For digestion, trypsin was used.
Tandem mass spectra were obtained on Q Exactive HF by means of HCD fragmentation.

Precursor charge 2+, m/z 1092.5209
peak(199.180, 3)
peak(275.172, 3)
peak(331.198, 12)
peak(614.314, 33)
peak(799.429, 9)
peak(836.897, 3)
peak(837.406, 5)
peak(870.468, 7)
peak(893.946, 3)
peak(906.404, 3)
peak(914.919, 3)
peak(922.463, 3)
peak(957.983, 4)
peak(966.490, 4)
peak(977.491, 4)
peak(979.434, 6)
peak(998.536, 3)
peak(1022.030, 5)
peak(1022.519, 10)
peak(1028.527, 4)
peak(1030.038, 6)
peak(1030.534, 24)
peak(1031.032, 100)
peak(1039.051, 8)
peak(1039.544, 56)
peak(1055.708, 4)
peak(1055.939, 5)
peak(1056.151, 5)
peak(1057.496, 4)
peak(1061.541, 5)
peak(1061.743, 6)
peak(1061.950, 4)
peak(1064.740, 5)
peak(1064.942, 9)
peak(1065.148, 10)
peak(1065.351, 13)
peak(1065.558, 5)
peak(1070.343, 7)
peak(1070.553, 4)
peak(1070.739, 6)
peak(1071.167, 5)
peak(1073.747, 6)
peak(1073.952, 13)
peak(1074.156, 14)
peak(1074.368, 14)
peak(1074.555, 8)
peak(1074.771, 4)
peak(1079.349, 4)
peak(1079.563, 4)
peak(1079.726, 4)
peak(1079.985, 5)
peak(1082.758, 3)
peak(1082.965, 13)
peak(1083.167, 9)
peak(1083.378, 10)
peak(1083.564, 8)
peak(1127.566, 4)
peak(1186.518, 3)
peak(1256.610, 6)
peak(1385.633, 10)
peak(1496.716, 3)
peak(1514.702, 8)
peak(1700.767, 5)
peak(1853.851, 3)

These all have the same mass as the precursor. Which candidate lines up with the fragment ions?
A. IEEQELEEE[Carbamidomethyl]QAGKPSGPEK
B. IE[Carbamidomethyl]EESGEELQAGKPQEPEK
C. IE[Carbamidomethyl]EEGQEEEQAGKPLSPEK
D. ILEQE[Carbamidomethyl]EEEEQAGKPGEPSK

Choose D, ILEQE[Carbamidomethyl]EEEEQAGKPGEPSK. Counting the matched b and y ions gives 7 for A, 1 for B, 1 for C and 14 for D.

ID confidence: high
Fragment annotation: 331.198 = y3 | 614.314 = y6 | 799.429 = y8 | 870.468 = y9 | 998.536 = y10 | 1127.566 = y11 | 1256.610 = y12 | 1514.702 = y14 | 1700.767 = y15 | 914.919 = y16++ | 979.434 = y17++ | 1186.518 = b9 | 1385.633 = b11 | 1853.851 = b16 | 1496.716 = y14-H2O | 906.404 = y16-NH3++ | 199.180 = a2